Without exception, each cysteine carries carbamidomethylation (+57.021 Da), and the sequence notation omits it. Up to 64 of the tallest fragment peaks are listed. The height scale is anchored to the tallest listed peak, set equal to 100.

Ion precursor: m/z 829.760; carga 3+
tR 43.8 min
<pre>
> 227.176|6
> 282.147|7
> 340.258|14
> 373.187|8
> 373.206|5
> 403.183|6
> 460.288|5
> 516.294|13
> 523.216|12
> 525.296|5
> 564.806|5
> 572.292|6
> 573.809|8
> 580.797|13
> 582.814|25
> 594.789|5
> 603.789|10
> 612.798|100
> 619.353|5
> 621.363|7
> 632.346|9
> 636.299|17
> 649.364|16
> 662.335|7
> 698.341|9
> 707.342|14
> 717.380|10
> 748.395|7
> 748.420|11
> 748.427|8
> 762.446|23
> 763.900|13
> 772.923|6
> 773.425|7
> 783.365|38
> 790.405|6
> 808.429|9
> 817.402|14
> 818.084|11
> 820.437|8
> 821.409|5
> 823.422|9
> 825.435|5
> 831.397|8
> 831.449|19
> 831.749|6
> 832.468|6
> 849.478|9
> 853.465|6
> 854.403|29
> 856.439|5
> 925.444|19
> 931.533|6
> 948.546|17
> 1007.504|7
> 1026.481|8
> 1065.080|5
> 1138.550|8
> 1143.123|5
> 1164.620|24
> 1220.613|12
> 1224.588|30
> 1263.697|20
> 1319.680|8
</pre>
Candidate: DIIGHILSVTDVPTTAAFLDNM[Oxidation]K
Conf.: firm, 99%
Alternatives: none in contention
Modifications: oxidation on M22 | Calculated mass: 2486.2727 Da | Bonds covered: 13 of 22 | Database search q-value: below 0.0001 | From protein: DNA-directed RNA polymerase subunit beta' (rpoC, A0A444W0W1) | Stretches of unproven order: D1-I6, P13-T14, D20-K23
Interpreted peaks: 403.183 = int. SVTD; 516.294 = b10-H2O^2+; 523.216 = y4; 525.296 = b10^2+; 573.809 = b11-H2O^2+; 580.797 = y11-CH4SO^2+; 582.814 = b11^2+; 603.789 = y11-H2O^2+; 612.798 = y11^2+; 632.346 = b12^2+; 636.299 = y5; 649.364 = b6; 662.335 = y12^2+; 762.446 = b7; 772.923 = b15-H2O^2+; 773.425 = b15-H2O^2+ isotope; 783.365 = y6; 790.405 = y7-CH4SO; 808.429 = b16-H2O^2+; 849.478 = b8; 854.403 = y7; 925.444 = y8; 948.546 = b9; 1026.481 = y9; 1164.620 = b11; 1224.588 = y11; 1263.697 = b12
Probable co-eluting peptide: ILLVEDDLNFGAVLK, charge 2, m/z 829.97; its peaks: 227.176 = b2; 340.258 = b3; 748.427 = y7; 1220.613 = y11; 1319.680 = y12

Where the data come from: Sample from Flavobacterium sp. F52. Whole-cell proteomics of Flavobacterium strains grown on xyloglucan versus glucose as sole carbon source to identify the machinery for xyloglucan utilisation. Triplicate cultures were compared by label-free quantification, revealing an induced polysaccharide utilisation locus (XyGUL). Conditions of this sample: material: whole cells; medium: minimal A medium with glucose. The digest was prepared with trypsin. Tandem mass spectra were obtained on Orbitrap Fusion.